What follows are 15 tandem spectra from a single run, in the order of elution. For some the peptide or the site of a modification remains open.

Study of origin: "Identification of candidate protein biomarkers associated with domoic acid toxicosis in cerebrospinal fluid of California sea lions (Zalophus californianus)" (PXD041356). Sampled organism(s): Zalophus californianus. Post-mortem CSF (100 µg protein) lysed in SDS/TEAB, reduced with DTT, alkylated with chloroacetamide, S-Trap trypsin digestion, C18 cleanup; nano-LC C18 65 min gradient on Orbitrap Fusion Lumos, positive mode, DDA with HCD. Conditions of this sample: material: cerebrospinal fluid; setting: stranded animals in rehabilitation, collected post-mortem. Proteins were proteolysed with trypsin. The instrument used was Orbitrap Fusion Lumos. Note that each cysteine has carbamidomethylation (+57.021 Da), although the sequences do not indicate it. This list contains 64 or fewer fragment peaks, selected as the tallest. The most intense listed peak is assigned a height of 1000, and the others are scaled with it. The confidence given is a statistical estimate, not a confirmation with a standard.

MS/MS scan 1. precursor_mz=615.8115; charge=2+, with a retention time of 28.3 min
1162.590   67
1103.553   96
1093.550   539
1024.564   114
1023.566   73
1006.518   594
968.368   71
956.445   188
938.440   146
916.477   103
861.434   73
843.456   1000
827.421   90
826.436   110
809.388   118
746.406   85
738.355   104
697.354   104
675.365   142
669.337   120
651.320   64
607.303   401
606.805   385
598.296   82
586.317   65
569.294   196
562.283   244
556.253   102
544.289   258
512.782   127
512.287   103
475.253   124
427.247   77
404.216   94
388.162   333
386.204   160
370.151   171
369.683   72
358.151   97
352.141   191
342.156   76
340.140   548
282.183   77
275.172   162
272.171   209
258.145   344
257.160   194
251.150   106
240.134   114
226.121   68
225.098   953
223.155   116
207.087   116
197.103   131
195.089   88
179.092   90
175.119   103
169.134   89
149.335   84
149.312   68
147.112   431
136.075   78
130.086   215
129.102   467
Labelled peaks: 843.456: y8; 225.098: b2; 1006.518: y9; 1093.550: y10; 129.102: y1-H2O; 147.112: y1; 607.303: parent-NH3++; 606.805: parent-H2O++; 258.145: y2-NH3; 388.162: b3; 562.283: y5; 130.086: y1-NH3; 569.294: PALSAE internal; 257.160: y2-H2O; 956.445: b9; 370.151: b3-H2O; 275.172: y2; 386.204: y3-H2O; 938.440: b9-H2O; 675.365: y6; 197.103: a2; 475.253: y4; 669.337: b6; 809.388: b8-H2O; 207.087: b2-H2O; 826.436: y8-NH3; 738.355: b7-H2O; 556.253: b5; 404.216: y3; 746.406: y7; 136.075: immonium Y; 282.183: PAL internal; 369.683: b7-H2O++; 651.320: b6-H2O
Best match: HSYPALSAEQK
Estimated confidence: secure
Other contenders: none in contention
Precursor mass error: +3.6 ppm; Bond coverage: 10 of 10; Taxon: Zalophus californianus

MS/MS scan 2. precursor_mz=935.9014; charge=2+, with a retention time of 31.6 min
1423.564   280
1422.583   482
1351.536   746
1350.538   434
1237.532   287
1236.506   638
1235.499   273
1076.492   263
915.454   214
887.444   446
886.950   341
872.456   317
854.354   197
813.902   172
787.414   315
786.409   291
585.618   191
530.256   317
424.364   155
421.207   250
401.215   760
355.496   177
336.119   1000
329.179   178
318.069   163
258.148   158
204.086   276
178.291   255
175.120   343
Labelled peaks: 336.119: b3; 401.215: y3; 1351.536: y10 iso1; 1350.538: y10; 175.120: y1; 530.256: y4; 787.414: y6 iso1; 786.409: y6; 915.454: y7
Best match: YGDLADCCEKQEPER as its M+1 isotope
Estimated confidence: probable
Other contenders: none in contention
Bond coverage: 7 of 14; Taxon: Zalophus californianus

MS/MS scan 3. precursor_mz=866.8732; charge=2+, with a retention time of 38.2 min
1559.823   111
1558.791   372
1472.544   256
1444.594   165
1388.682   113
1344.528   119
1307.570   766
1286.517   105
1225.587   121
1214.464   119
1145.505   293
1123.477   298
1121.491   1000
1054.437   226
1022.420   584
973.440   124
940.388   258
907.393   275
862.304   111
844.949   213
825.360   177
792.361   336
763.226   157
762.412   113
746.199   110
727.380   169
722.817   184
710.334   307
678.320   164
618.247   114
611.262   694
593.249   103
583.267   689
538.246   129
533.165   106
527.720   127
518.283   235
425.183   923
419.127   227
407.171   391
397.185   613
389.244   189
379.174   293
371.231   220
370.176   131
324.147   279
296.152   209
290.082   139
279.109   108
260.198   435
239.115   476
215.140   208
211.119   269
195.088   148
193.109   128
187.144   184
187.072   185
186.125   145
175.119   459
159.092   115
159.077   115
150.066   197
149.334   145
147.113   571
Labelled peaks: 1121.491: y9; 425.183: b4; 1307.570: y10; 611.262: b5; 583.267: a5; 397.185: a4; 1022.420: y8; 147.113: y1; 239.115: TH internal; 260.198: y2; 407.171: b4-H2O; 792.361: y6; 710.334: b6; 324.147: HW internal; 907.393: y7; 211.119: TH-CO internal; 940.388: b8; 1472.544: b12; 518.283: y4; 419.127: CEE internal; 1054.437: b9; 371.231: y3-H2O; 296.152: HW-CO internal; 389.244: y3; 187.072: b2; 722.817: y11++; 825.360: b7; 678.320: y5; 290.082: CE internal; 538.246: HWVD internal; 527.720: b9++; 1214.464: b10; 159.077: a2; 159.092: immonium W; 593.249: b5-H2O
Best match: GETHWVDDNCEEIK as its M+1 isotope
Estimated confidence: secure
Other contenders: none in contention
Bond coverage: 12 of 13; Taxon: Zalophus californianus

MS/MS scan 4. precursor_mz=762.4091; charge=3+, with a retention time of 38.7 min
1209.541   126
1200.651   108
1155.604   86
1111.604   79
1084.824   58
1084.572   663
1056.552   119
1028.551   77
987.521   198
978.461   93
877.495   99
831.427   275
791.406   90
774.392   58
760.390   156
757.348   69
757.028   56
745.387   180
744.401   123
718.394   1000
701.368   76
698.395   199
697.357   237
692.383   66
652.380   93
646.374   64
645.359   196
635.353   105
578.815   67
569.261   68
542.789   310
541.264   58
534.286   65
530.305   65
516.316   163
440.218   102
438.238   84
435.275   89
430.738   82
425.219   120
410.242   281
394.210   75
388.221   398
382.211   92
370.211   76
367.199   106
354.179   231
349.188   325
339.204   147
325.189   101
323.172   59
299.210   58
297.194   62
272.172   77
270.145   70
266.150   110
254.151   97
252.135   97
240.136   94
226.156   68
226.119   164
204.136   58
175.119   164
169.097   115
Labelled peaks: 1084.572: y11; 388.221: y4; 542.789: y11++; 410.242: b4; 831.427: y8; 354.179: QPQ internal; 987.521: y10; 645.359: y6; 226.119: APG internal; 516.316: y5; 760.390: y7; 339.204: PLQ internal; 169.097: b2; 266.150: PPA internal; 1200.651: b12; 367.199: PPAT internal; 635.353: b6; 440.218: PGVAD internal; 325.189: APGV internal; 252.135: PAT-H2O internal; 254.151: PGV internal; 1155.604: y12; 438.238: PPATA internal; 1111.604: b11-H2O; 1028.551: b10; 370.211: y4-H2O; 394.210: QPPA internal; 270.145: PAT internal; 569.261: PGVADE internal; 323.172: QPP internal; 204.136: y2
Best match: APLQPQQPPATAPGVADEKPSGK as its M+1 isotope
Estimated confidence: secure
Other contenders: none in contention
Bond coverage: 13 of 22; Taxon: Zalophus californianus

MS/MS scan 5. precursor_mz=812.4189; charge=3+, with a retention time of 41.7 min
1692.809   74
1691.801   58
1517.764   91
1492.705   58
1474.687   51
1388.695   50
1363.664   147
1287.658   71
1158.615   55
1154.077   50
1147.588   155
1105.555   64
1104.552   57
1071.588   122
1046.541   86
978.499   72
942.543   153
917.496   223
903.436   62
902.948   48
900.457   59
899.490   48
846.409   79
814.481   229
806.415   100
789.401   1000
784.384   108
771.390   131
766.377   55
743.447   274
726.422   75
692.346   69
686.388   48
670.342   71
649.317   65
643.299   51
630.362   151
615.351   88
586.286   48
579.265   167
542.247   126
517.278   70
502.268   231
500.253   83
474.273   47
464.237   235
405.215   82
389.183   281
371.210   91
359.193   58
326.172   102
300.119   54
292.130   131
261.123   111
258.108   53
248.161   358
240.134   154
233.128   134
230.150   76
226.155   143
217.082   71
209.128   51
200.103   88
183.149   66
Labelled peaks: 789.401: y7; 248.161: y2; 389.183: PYQ internal; 743.447: b6; 464.237: y4; 502.268: PYQL internal; 814.481: b7; 917.496: y8; 579.265: y5; 1147.588: y10; 942.543: b8; 630.362: b5; 1363.664: y12; 226.155: b2; 233.128: PY-CO internal; 292.130: YQ internal; 771.390: y7-H2O; 542.247: PIDSE internal; 1071.588: b9; 261.123: PY internal; 326.172: PID internal; 806.415: parent-NH3+++; 371.210: b3-H2O; 1517.764: b13; 200.103: AQ internal; 615.351: PYQLI internal; 1046.541: y9; 500.253: b4-NH3; 405.215: YQL internal; 846.409: y15++; 230.150: y2-H2O; 726.422: b6-NH3; 1692.809: y15 iso1; 1287.658: b11; 217.082: ES internal; 517.278: b4; 692.346: y6; 359.193: y3-H2O; 1691.801: y15; 1492.705: y13; 1158.615: b10; 258.108: QE internal; 1474.687: y13-H2O; 209.128: b2-NH3; 643.299: PIDSET internal; 686.388: PYQLIA internal; 902.948: y16++; 899.490: y8-H2O
Best match: KPYQLIAQESETEKPIDSETK as its M+1 isotope
Estimated confidence: secure
Other contenders: none in contention
Bond coverage: 16 of 20; Taxon: Zalophus californianus

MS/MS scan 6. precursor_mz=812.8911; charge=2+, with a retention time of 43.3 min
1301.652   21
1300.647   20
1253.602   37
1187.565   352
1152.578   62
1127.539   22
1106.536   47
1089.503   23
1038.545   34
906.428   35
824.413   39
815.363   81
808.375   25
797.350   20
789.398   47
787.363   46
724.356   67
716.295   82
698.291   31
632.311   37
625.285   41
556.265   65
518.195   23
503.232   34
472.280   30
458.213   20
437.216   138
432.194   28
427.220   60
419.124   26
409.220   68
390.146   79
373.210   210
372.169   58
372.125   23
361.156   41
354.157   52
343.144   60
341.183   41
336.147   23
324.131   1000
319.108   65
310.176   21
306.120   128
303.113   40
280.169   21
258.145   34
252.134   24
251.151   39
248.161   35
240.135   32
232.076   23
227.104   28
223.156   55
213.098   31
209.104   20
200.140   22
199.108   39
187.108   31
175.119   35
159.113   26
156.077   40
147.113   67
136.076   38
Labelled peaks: 324.131: b3; 1187.565: y10; 373.210: y3; 437.216: b4; 306.120: b3-H2O; 716.295: PTVEEC internal; 409.220: a4; 147.113: y1; 556.265: PTVEE internal; 427.220: PTVE internal; 223.156: HI-CO internal; 199.108: PT internal; 251.151: HI internal; 632.311: y5; 258.145: y2-H2O; 472.280: y4; 227.104: PE internal; 419.124: EEC internal; 518.195: VEEC internal; 1301.652: y11 iso1; 209.104: AH internal; 1300.647: y11
Best match: DAHIPTVEECVPEK as its M+1 isotope
Estimated confidence: probable
Other contenders: none in contention
Bond coverage: 6 of 13; Taxon: Zalophus californianus

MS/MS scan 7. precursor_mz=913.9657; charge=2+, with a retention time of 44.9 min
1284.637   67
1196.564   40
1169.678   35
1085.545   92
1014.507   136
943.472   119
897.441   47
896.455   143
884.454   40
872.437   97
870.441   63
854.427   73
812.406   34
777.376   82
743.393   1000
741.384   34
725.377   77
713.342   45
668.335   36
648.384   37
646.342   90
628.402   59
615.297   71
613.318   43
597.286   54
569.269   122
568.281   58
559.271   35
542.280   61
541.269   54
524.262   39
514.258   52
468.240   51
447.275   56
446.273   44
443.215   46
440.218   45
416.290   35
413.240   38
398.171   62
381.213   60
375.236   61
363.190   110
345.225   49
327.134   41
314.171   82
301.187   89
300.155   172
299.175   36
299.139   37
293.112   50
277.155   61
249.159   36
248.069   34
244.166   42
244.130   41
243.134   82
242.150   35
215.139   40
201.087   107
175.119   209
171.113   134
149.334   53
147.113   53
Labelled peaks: 743.393: y7; 300.155: b3; 1014.507: y10; 171.113: b2; 943.472: y9; 363.190: y3; 201.087: AE internal; 872.437: y8; 1085.545: y11; 646.342: y6; 314.171: AEL internal; 243.134: EL internal; 725.377: y7-H2O; 854.427: y8-H2O; 1284.637: y13; 542.280: b5; 381.213: PPSV internal; 597.286: PPSVSE internal; 147.113: y1; 443.215: AELE internal; 613.318: b6; 215.139: EL-CO internal; 1196.564: y12-NH3; 413.240: b4; 741.384: b7; 812.406: b8
Best match: VAELEAQAAAEPPSVSEK as its M+1 isotope
Estimated confidence: secure
Other contenders: none in contention
Bond coverage: 13 of 17; Taxon: Zalophus californianus

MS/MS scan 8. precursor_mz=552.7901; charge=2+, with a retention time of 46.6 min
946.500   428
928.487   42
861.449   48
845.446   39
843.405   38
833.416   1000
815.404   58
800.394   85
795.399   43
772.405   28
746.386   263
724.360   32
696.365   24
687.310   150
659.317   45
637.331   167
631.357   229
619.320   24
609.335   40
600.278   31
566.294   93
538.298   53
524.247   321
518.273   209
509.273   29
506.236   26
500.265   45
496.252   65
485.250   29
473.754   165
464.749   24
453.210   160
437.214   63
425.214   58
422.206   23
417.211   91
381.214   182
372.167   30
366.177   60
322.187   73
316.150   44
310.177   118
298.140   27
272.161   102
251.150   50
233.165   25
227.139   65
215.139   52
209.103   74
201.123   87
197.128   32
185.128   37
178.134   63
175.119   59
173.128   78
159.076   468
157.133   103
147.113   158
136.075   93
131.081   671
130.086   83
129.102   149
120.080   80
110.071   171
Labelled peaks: 833.416: y7; 131.081: a2; 159.076: b2; 946.500: y8; 746.386: y6; 631.357: y5; 518.273: y4; 381.214: y3; 110.071: immonium H; 473.754: y8++; 453.210: SDLH internal; 147.113: y1; 129.102: y1-H2O; 310.177: y2; 157.133: AL-CO internal; 272.161: b3; 136.075: immonium Y; 417.211: y7++; 201.123: LS internal; 130.086: y1-NH3; 173.128: LS-CO internal; 209.103: HA internal; 322.187: LHA internal; 437.214: DLHA internal; 366.177: DLH internal; 815.404: y7-H2O; 251.150: LH internal; 500.265: y9-H2O++; 316.150: LSD internal; 795.399: b8; 928.487: y8-H2O; 185.128: AL internal; 724.360: b7; 372.167: HAY internal; 485.250: LHAY internal; 509.273: y9++; 298.140: LSD-H2O internal; 696.365: a7; 464.749: y8-H2O++
Best match: SALSDLHAYK
Estimated confidence: secure
Other contenders: none in contention
Precursor mass error: +4.1 ppm; Bond coverage: 9 of 9

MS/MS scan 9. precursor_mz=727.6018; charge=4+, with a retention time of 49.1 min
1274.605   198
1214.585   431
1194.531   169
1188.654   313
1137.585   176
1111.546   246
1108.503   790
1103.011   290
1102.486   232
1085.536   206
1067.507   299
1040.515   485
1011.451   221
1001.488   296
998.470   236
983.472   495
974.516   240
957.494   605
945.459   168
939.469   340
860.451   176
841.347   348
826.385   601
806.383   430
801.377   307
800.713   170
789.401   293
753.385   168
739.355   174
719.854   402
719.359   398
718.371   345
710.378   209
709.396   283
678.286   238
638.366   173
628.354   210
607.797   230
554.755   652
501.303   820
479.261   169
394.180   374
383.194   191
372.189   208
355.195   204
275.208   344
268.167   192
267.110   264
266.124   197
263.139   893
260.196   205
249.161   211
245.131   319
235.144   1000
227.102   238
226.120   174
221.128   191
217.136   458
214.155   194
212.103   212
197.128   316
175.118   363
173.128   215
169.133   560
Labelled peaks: 235.144: a2; 263.139: b2; 501.303: y4; 957.494: y9-NH3; 394.180: b3; 275.208: y2; 245.131: b2-H2O; 974.516: y9; 268.167: PVA internal; 383.194: PVAD internal; 1137.585: y10; 800.713: y21+++
Best match: YVMLPVADQNNCVQHYEGSTVPEKK as its M+1 isotope
Estimated confidence: uncertain
Other contenders: YVMLPVADQN(+0.98)NCVQHYEGSTVPEKK - outside chance; YVMLPVADQNN(+0.98)CVQHYEGSTVPEKK - outside chance; YVMLPVADQ(+0.98)NNCVQHYEGSTVPEKK - outside chance
A deamidated peptide is hard to tell from a heavier isotope of the unmodified one.
Taxon: Zalophus californianus

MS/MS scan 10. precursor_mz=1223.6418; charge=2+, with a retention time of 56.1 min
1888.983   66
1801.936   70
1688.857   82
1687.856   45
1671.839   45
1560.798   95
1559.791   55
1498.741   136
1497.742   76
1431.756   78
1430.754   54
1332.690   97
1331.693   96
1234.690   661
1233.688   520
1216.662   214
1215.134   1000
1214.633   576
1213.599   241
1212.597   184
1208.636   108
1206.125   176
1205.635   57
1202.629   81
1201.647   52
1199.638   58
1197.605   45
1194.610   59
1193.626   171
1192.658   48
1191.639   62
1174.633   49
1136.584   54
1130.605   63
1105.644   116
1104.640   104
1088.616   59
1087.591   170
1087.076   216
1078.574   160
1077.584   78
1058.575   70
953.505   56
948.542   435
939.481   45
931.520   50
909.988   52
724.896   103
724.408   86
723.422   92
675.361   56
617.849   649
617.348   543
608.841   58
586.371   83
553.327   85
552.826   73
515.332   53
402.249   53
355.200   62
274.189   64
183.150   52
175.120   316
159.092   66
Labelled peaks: 1215.134: parent-NH3++; 1234.690: y10 iso1; 617.849: y10++ iso1; 1214.633: parent-H2O++; 617.348: y10++; 1233.688: y10; 948.542: y8; 175.120: y1; 1213.599: b11; 1087.076: y19++; 1216.662: y10-NH3; 1078.574: y19-NH3++; 1498.741: b13; 1105.644: y9 iso1; 1104.640: y9; 1332.690: y11-NH3 iso1; 1331.693: y11-NH3; 1560.798: y13-NH3 iso1; 723.422: y6; 724.408: y12++; 586.371: y5; 1688.857: y14-NH3; 1431.756: y12-NH3 iso1; 1058.575: y18++; 1801.936: y15-NH3; 159.092: immonium W; 1888.983: y16-NH3; 274.189: y2; 1130.605: y20++; 355.200: SGPL internal; 608.841: y10-NH3++; 675.361: PQHALQ internal; 953.505: y16++; 1559.791: y13-NH3; 1136.584: b20++; 1430.754: y12-NH3; 402.249: y3; 515.332: y4; 909.988: y15++; 931.520: y8-NH3; 1687.856: y14-H2O
Best match: WSGPLSLQ(+0.98)EVDERPQHALQVR
Estimated confidence: favoured
Other contenders: WSGPLSLQEVDERPQHALQVR as its M+1 isotope - outside chance
A deamidated peptide is hard to tell from a heavier isotope of the unmodified one.
Taxon: Zalophus californianus

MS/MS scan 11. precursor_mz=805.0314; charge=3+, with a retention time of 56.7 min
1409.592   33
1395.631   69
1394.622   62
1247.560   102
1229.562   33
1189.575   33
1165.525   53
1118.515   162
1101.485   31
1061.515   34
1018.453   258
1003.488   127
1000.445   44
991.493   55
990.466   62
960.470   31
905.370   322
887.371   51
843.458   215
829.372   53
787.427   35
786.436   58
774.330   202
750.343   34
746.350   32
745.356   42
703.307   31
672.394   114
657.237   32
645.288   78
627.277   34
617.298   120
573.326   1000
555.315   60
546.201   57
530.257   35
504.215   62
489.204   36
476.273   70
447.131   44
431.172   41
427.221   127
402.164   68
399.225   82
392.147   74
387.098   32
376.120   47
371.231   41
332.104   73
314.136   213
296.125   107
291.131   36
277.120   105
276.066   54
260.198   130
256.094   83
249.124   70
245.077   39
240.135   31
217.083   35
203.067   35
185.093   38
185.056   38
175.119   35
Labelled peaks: 573.326: y5; 905.370: b8; 1018.453: b9; 843.458: y8; 314.136: PSE internal; 774.330: b7; 1118.515: y10; 260.198: y2; 1003.488: y9; 427.221: PSEI internal; 672.394: y6; 296.125: PSE-H2O internal; 277.120: FE internal; 1247.560: y11; 256.094: b3-H2O; 645.288: b6; 392.147: FED internal; 332.104: CGN internal; 476.273: y4; 249.124: FE-CO internal; 1395.631: y12 iso1; 402.164: b4; 504.215: KDEM internal; 1394.622: y12; 555.315: y5-H2O; 786.436: y7; 276.066: DC internal; 1165.525: b10; 376.120: DEM internal; 1000.445: b9-H2O; 447.131: DCGN internal; 745.356: y13-H2O++; 371.231: y3-H2O; 431.172: CGNV internal; 245.077: DE internal; 185.056: b2-H2O; 185.093: PS internal; 489.204: DEMI internal; 217.083: SE internal; 203.067: b2; 530.257: b5; 627.277: b6-H2O; 1409.592: b12; 1101.485: y10-NH3
Best match: DSAQKDEMIFEDCGNVPSEIK as its M+1 isotope
Estimated confidence: secure
Other contenders: none in contention
Bond coverage: 16 of 20; Taxon: Zalophus californianus

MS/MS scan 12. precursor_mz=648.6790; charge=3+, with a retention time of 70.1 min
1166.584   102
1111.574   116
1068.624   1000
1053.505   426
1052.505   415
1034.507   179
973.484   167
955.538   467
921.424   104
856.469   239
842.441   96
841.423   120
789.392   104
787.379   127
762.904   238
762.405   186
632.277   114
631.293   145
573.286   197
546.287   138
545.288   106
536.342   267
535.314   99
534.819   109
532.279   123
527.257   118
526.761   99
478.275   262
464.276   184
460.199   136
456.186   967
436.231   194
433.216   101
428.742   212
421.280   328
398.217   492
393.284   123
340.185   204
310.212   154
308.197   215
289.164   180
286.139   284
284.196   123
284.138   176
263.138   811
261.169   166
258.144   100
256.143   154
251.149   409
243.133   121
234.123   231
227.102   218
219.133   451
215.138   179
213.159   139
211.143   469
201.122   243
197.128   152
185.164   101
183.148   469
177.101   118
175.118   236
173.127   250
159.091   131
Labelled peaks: 1068.624: b10; 456.186: PWGD internal; 955.538: b9; 219.133: y2; 478.275: b9++; 201.122: y2-H2O; 856.469: b8; 762.904: b14++ iso1; 428.742: b8++; 762.405: b14++; 310.212: VIP internal; 460.199: HGHQ internal; 159.091: immonium W; 284.196: b3; 534.819: b10++
Best match: IGLIHGHQVIPWGDMASL
Estimated confidence: probable
Other contenders: none in contention
Precursor mass error: +3.3 ppm; Bond coverage: 6 of 17; Taxon: Zalophus californianus

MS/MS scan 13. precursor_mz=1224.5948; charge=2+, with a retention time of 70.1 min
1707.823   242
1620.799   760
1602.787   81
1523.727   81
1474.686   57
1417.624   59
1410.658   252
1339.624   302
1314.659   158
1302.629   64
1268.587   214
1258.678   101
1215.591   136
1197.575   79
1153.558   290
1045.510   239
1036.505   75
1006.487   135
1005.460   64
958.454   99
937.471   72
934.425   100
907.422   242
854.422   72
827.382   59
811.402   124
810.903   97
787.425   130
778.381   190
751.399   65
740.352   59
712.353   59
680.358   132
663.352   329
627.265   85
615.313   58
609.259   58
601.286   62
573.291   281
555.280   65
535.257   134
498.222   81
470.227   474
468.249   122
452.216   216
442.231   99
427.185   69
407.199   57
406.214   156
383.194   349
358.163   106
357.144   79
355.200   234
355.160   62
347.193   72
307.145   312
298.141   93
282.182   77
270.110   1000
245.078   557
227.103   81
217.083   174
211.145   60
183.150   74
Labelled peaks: 270.110: PGD internal; 1620.799: y14; 245.078: b2; 470.227: PGDLS internal; 383.194: LPGD internal; 663.352: y5; 307.145: y2; 1339.624: y11; 1153.558: y9; 1410.658: y12; 907.422: y7; 1707.823: y15; 1045.510: y19++; 1268.587: y10; 778.381: y6; 217.083: a2; 406.214: y3; 1006.487: y8; 535.257: y4; 811.402: y14++ iso1; 468.249: PLAAD internal; 358.163: b3; 810.903: y14++; 627.265: b6; 1602.787: y14-H2O; 282.182: PLA internal; 1036.505: y19-H2O++; 183.150: LP-CO internal; 854.422: y15++; 211.145: LP internal; 712.353: a7; 827.382: b8; 740.352: b7; 609.259: b6-H2O; 615.313: PLAADF internal
Best match: DELPGDLSPLAADFVEDKEVCK as its M+1 isotope
Estimated confidence: secure
Other contenders: none in contention
Bond coverage: 16 of 21; Taxon: Zalophus californianus

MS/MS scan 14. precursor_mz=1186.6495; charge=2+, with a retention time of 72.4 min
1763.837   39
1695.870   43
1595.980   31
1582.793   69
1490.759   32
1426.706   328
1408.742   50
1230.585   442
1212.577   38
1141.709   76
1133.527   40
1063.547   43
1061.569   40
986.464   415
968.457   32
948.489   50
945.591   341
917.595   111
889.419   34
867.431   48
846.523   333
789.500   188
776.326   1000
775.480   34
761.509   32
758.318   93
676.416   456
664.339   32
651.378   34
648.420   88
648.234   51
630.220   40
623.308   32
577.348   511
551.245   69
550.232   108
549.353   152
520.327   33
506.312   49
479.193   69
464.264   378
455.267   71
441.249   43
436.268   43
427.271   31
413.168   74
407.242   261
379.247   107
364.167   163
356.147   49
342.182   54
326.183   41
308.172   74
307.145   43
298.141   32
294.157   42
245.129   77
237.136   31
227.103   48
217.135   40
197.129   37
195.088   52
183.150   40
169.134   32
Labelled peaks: 776.326: y7; 577.348: b6; 676.416: b7; 1230.585: y11; 986.464: y9; 464.264: b5; 945.591: b10; 846.523: b9; 1426.706: y13; 407.242: b4; 789.500: b8; 364.167: y3; 549.353: a6; 917.595: a10; 550.232: y5; 379.247: a4; 758.318: y7-H2O; 648.420: a7; 245.129: PF internal; 1141.709: b12; 308.172: HGI internal; 413.168: PEAD internal; 455.267: PFPI internal; 1582.793: y15; 479.193: y4; 342.182: PFP internal; 195.088: HG internal; 227.103: PE internal; 441.249: PVPF internal; 307.145: y2; 1695.870: y16; 436.268: a5; 294.157: VHG internal; 630.220: PEADGC internal; 1133.527: y10; 217.135: PF-CO internal; 1212.577: y11-H2O; 197.129: VP internal; 889.419: y8; 298.141: PEA internal; 169.134: VP-CO internal; 623.308: PIPEAD internal; 761.509: a8; 968.457: y9-H2O; 1595.980: b16; 237.136: VH internal
Best match: AVVHGIVLGVPVPFPIPEADGCK as its M+1 isotope
Estimated confidence: secure
Other contenders: none in contention
Bond coverage: 16 of 22; Taxon: Zalophus californianus

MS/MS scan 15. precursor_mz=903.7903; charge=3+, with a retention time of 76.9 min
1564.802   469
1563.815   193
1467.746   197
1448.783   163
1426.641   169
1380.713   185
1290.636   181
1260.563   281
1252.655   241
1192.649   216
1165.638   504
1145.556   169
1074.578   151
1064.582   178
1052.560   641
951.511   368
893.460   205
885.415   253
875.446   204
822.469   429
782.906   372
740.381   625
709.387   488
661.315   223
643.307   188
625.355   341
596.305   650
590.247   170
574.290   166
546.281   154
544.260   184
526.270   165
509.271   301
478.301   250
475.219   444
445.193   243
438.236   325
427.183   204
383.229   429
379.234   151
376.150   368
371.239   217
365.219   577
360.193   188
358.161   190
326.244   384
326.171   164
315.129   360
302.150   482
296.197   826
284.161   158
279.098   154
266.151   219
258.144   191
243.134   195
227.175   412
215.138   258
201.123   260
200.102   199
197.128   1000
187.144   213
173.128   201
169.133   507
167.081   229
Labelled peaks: 596.305: y5; 1052.560: y9; 1165.638: y10; 709.387: y6; 822.469: y7; 951.511: y8; 315.129: b3; 438.236: y3; 509.271: y4; 1260.563: b12; 266.151: PSV-H2O internal; 200.102: b2; 1563.815: y14; 258.144: y2-NH3; 358.161: LED internal; 1426.641: b14-H2O; 1448.783: y13; 284.161: PSV internal
Best match: AQDLGDTTTLEDPSVITEILSAYQK as its M+1 isotope
Estimated confidence: secure
Other contenders: none in contention
Bond coverage: 12 of 24; Taxon: Zalophus californianus